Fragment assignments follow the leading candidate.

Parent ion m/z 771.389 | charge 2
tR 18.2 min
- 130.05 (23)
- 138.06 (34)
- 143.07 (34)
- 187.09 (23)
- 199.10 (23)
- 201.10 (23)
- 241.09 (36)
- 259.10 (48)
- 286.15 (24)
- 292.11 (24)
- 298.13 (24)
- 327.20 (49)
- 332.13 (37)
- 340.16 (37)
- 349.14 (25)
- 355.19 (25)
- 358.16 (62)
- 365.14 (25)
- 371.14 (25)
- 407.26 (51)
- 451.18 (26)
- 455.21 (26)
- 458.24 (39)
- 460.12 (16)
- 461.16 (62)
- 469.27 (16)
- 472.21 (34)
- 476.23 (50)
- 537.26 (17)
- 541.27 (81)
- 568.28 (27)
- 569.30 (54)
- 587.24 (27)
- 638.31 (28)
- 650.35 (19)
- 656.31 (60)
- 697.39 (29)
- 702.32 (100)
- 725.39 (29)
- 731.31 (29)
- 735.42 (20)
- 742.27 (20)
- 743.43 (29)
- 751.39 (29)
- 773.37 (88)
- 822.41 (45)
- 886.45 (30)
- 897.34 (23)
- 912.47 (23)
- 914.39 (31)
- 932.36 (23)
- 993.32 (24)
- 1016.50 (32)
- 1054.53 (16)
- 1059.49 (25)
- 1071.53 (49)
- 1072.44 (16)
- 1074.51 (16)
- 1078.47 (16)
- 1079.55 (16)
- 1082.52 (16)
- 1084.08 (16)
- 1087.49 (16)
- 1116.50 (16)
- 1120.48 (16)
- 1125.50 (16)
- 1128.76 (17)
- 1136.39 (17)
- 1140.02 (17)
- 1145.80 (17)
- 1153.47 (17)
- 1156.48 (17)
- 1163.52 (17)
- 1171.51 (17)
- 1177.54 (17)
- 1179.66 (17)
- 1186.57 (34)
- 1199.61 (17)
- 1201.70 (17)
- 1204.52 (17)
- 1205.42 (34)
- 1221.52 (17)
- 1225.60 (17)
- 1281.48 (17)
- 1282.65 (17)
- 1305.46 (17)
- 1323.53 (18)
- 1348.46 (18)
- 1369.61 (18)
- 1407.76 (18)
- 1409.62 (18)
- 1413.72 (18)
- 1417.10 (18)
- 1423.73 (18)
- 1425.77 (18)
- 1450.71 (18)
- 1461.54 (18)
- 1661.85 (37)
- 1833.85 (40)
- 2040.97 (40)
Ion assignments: 476.23 y4, 702.32 y6 +PE, 773.37 y7 +A, 886.45 y8 +I, 1071.53 y10 +NA, 259.10 b2 +EE, 358.16 b3 +V, 656.31 b6 +INA, 458.24 y4-H2O, 1054.53 y10-NH3, 241.09 b2-H2O, 340.16 b3-H2O, 568.28 b5-NH3, 638.31 b6-H2O, 751.39 b7-H2O, 822.41 b8-H2O, 327.20 internal VIN, 355.19 internal PEK
Putative IDs:
- EEVINAIAPEKDVD	0.99
PTMs: none
Molecular formula: C66H108N16O26
Explained intensity: 29%
Order not fixed by the main ion series: N5-A6, P9-E10, K11-D14

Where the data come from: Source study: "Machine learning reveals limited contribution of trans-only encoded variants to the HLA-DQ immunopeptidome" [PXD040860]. The specimen is from Homo sapiens. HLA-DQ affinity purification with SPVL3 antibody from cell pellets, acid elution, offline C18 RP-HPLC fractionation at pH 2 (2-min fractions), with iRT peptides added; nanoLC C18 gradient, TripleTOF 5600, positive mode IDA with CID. The experiment did not involve protease digestion of the sample. Source instrument: TripleTOF 5600.